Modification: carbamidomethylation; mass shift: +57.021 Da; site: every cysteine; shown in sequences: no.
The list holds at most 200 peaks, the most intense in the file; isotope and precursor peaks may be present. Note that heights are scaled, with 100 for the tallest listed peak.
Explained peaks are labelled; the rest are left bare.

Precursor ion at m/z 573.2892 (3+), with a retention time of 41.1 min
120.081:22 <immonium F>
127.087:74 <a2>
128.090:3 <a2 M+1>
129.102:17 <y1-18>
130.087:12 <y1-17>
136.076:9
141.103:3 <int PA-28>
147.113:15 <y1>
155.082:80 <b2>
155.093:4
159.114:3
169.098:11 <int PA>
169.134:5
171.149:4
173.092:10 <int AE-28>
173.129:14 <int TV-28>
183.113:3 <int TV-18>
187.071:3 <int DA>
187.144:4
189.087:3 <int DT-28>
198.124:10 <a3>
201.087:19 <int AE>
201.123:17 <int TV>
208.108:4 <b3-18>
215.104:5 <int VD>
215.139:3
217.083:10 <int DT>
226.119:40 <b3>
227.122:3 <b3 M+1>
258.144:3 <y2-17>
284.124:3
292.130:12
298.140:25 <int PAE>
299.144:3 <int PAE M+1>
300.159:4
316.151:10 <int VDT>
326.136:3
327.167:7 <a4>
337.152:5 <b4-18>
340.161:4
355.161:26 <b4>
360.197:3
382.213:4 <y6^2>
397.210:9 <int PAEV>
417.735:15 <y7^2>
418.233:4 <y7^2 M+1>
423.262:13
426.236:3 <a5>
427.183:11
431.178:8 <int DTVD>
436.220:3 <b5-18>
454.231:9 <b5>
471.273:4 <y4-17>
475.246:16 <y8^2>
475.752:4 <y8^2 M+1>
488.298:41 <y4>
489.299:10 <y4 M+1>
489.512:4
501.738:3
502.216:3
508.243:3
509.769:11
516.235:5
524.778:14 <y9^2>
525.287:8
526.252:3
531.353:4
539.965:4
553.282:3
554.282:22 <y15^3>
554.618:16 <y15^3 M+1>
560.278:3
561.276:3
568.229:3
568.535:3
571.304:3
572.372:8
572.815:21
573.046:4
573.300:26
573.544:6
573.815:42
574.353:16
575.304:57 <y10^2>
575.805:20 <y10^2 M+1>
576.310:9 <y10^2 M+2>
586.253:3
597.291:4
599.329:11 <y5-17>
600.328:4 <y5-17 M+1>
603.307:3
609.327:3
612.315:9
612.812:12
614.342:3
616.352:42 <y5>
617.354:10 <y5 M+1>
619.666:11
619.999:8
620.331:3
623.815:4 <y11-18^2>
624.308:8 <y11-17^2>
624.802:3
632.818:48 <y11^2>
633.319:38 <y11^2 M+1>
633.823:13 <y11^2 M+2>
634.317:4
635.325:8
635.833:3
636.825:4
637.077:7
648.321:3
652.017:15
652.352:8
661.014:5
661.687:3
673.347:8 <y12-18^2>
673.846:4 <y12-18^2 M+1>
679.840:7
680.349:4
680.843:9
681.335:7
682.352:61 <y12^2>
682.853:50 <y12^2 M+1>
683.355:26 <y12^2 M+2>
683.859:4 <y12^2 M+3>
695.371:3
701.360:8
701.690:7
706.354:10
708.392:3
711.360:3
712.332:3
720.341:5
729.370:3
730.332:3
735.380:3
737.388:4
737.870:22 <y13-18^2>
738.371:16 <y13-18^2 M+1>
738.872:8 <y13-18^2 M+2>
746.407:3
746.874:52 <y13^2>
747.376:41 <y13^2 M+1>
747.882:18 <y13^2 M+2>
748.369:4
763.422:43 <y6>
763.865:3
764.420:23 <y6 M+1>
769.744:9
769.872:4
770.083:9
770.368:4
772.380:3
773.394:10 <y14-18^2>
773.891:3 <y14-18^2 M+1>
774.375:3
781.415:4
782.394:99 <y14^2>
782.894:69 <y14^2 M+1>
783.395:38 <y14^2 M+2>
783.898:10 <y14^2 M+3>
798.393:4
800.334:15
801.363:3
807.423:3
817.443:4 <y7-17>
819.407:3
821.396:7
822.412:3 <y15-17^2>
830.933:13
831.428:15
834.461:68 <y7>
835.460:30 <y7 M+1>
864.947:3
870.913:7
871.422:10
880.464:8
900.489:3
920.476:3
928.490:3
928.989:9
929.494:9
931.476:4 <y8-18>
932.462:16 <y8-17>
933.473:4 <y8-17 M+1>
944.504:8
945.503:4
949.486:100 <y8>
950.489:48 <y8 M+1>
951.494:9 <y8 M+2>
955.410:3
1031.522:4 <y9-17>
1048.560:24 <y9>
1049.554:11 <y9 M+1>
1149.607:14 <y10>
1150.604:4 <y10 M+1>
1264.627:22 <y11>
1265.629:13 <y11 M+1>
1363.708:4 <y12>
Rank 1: GPAEVDTVDAFQGRQK 0.99
Mods: none
Theoretical neutral mass: 1716.8431 Da
Intensity explained: 74%
Protein match: Probable helicase senataxin (SETX, Q7Z333)
Species: Homo sapiens
Observed mass: 1716.846 Da
Stretches of unproven order: G13-Q15

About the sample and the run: The sample was obtained from Homo sapiens. The sample: strain: U2OS; treatment: untreated; time: 0 h; extract: His10-SUMO-2 conjugate purification (denaturing). Enzyme used for proteolysis: trypsin. Precursors were fragmented using HCD.